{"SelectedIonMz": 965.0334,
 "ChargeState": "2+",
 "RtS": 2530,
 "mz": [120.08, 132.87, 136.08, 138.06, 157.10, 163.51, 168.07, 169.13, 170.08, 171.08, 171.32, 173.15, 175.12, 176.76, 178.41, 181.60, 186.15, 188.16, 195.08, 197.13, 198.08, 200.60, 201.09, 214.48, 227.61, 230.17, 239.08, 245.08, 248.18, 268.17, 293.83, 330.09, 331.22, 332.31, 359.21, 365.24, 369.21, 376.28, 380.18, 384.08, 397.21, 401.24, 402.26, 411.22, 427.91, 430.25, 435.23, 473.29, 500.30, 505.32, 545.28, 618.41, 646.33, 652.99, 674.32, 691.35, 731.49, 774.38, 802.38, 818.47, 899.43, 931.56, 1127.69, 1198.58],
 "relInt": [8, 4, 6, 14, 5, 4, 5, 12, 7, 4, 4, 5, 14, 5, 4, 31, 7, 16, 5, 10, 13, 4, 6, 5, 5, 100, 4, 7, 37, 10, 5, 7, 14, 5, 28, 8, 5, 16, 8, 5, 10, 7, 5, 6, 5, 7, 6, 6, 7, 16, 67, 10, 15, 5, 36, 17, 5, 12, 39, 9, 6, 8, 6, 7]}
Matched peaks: y1 = 376.28, y2 = 505.32, y3 = 618.41, y4 = 731.49, y6 = 931.56, y8 = 1127.69, b1 = 359.21, b2 = 430.25, b3 = 545.28, b4 = 674.32, b5 = 802.38, b6 = 899.43, b9 = 1198.58, a1 = 331.22, a2 = 402.26, a4 = 646.33, a5 = 774.38, int. PVA = 268.17, int. PVAE = 397.21, whole tag = 230.17
Call: [TMT6plex]-EADEQPVAELIEK[TMT6plex]
Confidence: 0.99
Close rivals: none found
Modifications: a TMT 6/10/11-plex tag on the N-terminus and a TMT 6/10/11-plex tag on K13; Chemical formula: C79[13C]8H143N17[15N]2O29; Calculated monoisotopic mass: 1928.0508 Da; Backbone bonds with an ion: 11 of 12; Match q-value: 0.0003; Protein: Transforming, acidic coiled-coil containing protein 1 (Tacc1, A0ABK0LGK2); Organism: Rattus norvegicus; Order not shown by the fragments: A8-E9

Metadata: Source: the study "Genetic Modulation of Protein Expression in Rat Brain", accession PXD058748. The sample derives from Rattus norvegicus. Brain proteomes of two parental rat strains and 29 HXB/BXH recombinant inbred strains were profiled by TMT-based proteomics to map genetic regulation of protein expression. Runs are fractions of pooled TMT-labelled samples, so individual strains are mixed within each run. Sample conditions: material: whole brain. The proteins underwent trypsin digestion. Measured on Orbitrap Fusion (HCD).